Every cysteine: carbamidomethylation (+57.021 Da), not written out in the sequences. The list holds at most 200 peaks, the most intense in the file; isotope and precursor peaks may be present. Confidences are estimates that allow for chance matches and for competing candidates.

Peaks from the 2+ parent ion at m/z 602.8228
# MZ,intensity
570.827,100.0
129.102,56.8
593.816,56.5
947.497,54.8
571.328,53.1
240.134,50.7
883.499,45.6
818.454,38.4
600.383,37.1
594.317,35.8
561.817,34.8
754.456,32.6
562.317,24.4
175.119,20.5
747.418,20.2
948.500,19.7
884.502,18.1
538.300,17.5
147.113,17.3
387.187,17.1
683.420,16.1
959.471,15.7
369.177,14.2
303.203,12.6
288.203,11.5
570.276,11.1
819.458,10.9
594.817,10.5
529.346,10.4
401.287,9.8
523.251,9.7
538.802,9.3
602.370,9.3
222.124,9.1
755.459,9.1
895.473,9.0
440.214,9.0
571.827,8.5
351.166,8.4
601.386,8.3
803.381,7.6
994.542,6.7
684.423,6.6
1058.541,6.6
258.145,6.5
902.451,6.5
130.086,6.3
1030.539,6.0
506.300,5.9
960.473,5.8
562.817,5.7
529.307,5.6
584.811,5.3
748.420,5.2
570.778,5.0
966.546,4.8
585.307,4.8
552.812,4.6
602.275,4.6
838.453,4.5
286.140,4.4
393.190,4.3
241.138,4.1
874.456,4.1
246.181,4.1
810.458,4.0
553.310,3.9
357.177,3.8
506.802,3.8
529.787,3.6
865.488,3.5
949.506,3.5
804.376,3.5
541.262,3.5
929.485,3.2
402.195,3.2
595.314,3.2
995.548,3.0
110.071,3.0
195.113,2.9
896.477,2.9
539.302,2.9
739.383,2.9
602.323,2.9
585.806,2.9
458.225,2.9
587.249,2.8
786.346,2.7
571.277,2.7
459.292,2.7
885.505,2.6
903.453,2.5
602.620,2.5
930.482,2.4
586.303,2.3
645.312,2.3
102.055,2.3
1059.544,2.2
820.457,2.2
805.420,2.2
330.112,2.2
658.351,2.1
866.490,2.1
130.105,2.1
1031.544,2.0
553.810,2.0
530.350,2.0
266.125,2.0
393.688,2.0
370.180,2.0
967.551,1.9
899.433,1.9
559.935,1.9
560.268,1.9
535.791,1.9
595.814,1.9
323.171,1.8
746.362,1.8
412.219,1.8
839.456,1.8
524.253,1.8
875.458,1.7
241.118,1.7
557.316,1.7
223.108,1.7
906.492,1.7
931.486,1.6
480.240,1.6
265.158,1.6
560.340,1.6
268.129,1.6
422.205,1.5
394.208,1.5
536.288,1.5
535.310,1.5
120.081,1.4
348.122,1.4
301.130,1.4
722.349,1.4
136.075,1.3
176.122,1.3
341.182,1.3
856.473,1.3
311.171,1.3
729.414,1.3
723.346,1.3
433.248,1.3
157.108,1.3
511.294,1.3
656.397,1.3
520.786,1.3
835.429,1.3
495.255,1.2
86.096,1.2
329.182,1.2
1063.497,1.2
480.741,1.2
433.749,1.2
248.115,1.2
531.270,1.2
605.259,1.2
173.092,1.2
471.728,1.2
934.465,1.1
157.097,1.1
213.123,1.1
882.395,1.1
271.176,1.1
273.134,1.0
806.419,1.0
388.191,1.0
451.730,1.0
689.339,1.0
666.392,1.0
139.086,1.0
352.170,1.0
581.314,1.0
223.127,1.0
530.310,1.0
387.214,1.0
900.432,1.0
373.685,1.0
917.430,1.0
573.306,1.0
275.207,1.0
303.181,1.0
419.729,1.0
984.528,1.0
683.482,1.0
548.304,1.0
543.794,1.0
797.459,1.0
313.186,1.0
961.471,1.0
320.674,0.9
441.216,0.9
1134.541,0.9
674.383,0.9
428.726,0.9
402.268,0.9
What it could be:
1. EKEAM[Oxidation]AQIIR (90%)
Modifications: oxidation on M5
Formula: C50H89N15O17S
Calculated monoisotopic mass: 1203.6282 Da
Intensity explained: 51%
Bonds covered: 9 of 9
Measured neutral mass: 1203.631 Da
Residues the ladder does not order: none
Peak annotations: 175.119 y1+ | 288.203 y2+ | 401.287 y3+ | 529.346 y4+ | 600.383 y5+ | 747.418 y6+ | 818.454 y7+ | 947.497 y8+ | 538.300 y9++ | 258.145 b2+ | 387.187 b3+ | 458.225 b4+ | 605.259 b5+ | 157.108 y1-H2O+ | 271.176 y2-NH3+ | 683.420 y6-CH4SO+ | 754.456 y7-CH4SO+ | 883.499 y8-CH4SO+ | 929.485 y8-H2O+ | 506.300 y9-CH4SO++ | 529.787 y9-NH3++ | 240.134 b2-H2O+ | 241.118 b2-NH3+ | 369.177 b3-H2O+ | 440.214 b4-H2O+ | 541.262 b5-CH4SO+ | 587.249 b5-H2O+ | 786.346 b7-H2O+ | 899.433 b8-H2O+ | 102.055 a1+ | 593.816 prec-H2O++ | 311.171 internal-KEA-H2O | 313.186 internal-AQI | 329.182 internal-KEA | 330.112 internal-EAM[Oxidation]-H2O | 348.122 internal-EAM[Oxidation] | 86.096 Imm-L/I | 176.122 y1+ iso1 | 241.138 b2-H2O+ iso1 | 370.180 b3-H2O+ iso1 | 388.191 b3+ iso1 | 441.216 b4-H2O+ iso1 | 506.802 y9-CH4SO++ iso1 | 530.350 y4+ iso1 | 538.802 y9++ iso1 | 539.302 y9++ iso2 | 594.317 prec-H2O++ iso1 | 594.817 prec-H2O++ iso2 | 595.314 prec-H2O++ iso3 | 601.386 y5+ iso1 | 684.423 y6-CH4SO+ iso1 | 748.420 y6+ iso1 | 755.459 y7-CH4SO+ iso1 | 819.458 y7+ iso1 | 820.457 y7+ iso2 | 884.502 y8-CH4SO+ iso1 | 885.505 y8-CH4SO+ iso2 | 900.432 b8-H2O+ iso1 | 930.482 y8-H2O+ iso1 | 931.486 y8-H2O+ iso2 | 948.500 y8+ iso1 | 949.506 y8+ iso2
Another precursor seems to contribute: RNM[Oxidation]LNTGVGVK (2+), giving 147.113 y1+ | 246.181 y2+ | 303.203 y3+ | 402.268 y4+ | 459.292 y5+ | 531.270 b4+ | 560.340 y6+ | 645.312 b5+ | 674.383 y7+ | 746.362 b6+ | 803.381 b7+ | 902.451 b8+ | 959.471 b9+ | 1058.541 b10+

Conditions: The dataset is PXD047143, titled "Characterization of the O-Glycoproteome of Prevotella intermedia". Organism(s): Prevotella intermedia ATCC 25611 = DSM 20706. Sample details: strain: ATCC 25611. Enzymatic digestion was performed using trypsin. The instrument used was Orbitrap Fusion Lumos.